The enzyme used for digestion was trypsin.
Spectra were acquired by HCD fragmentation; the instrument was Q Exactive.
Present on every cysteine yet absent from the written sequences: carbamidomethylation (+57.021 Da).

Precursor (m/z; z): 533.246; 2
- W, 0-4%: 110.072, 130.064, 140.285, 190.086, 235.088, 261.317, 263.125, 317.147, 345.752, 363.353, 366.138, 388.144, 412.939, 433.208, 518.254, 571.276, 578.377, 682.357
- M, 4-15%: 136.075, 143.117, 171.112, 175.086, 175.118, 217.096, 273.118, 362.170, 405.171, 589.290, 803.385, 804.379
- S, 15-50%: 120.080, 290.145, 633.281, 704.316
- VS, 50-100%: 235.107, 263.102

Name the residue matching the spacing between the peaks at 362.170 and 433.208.
Subtraction gives 71.038, which matches the residue mass of alanine (A) (71.037).

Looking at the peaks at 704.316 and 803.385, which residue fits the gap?
The interval measures 99.069 and matches valine (V), residue mass 99.068.

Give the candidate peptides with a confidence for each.
DFVAVEDRD
Probability: 0.99

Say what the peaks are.
120.080 immonium F; 143.117 internal VA-28; 171.112 internal VA; 235.107 a2; 263.102 b2; 273.118 y2-17; 290.145 y2; 317.147 y5(2+); 362.170 b3; 388.144 y3-17; 405.171 y3; 433.208 b4; 633.281 y5; 704.316 y6; 803.385 y7

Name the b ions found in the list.
b2, b3 and b4.